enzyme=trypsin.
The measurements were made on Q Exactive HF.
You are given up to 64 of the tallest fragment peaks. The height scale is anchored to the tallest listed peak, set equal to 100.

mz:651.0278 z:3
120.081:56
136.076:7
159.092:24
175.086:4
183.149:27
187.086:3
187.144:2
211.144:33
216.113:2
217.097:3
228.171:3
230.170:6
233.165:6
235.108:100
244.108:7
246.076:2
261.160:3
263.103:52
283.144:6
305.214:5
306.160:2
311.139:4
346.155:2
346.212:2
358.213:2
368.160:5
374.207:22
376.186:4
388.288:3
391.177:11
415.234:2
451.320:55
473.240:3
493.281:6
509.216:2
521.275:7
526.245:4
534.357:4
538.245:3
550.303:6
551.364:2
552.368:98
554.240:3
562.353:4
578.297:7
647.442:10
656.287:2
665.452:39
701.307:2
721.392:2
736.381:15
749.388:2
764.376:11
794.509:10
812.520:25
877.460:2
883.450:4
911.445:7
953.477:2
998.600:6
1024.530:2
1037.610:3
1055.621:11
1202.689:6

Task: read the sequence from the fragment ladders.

At charge 3+, a precursor m/z of 651.0278 gives a neutral mass of 1950.062 Da.

The y ions, taken from the C-terminus, build up from water plus a proton (19.018):
y1 451.320: +432.302 = K(+304.21)
y2 552.368: +101.048 = T
y3 665.452: +113.084 = L/I
y4 812.520: +147.068 = F
y5 998.600: +186.080 = W
y6 1055.621: +57.021 = G
y7 1202.689: +147.068 = F
The last y ion falls 748.38 short of MH+, which corresponds to a gap that this step does not resolve

The b ions, taken from the N-terminus, build up from a proton (1.007):
b2 263.103: +262.096 = maybe D + F, or M + M; order not shown
b3 376.186: +113.083 = L/I
b4 473.240: +97.054 = P
b6 749.388: +276.148 = maybe L/I + Y; order not shown
b8 953.477: +204.089 = maybe F + G; order not shown

So far the sequence reads [262.096]LP[276.148]FGWFLTK(tmtpro), with masses in place of the unread parts. Leu and Ile weigh the same, so both are written L.

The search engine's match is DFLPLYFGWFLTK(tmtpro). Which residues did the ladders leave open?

DF accounts for the 262.096 gap (calc. 262.095).
LY accounts for the 276.148 gap (calc. 276.147).
The whole peptide comes to 1950.062 Da, against 1950.062 measured.

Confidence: near certain, 99%
Peak identities: {"y_1": 451.320, "y_2": 552.368, "y_3": 665.452, "y_4": 812.520, "y_5": 998.600, "y_6": 1055.621, "y_7": 1202.689, "b_2": 263.103, "b_3": 376.186, "b_4": 473.240, "b_6": 749.388, "b_8": 953.477, "y_2-18": 534.357, "y_3-18": 647.442, "y_4-18": 794.509, "y_6-18": 1037.610, "a_2": 235.108, "a_6": 721.392, "LP-28 internal": 183.149, "LP internal": 211.144, "GW-28 internal": 216.113, "FL-28 internal": 233.165, "GW internal": 244.108, "FL internal": 261.160, "YF-28 internal": 283.144, "YF internal": 311.139, "FLP internal": 358.213, "YFG internal": 368.160, "PLY internal": 374.207, "FGW internal": 391.177, "PLYF internal": 521.275, "FGWF internal": 538.245, "YFGW internal": 554.240, "PLYFG internal": 578.297, "PLYFGW internal": 764.376, "imm(F)": 120.081, "imm(Y)": 136.076, "imm(W)": 159.092, "tag ion": 305.214}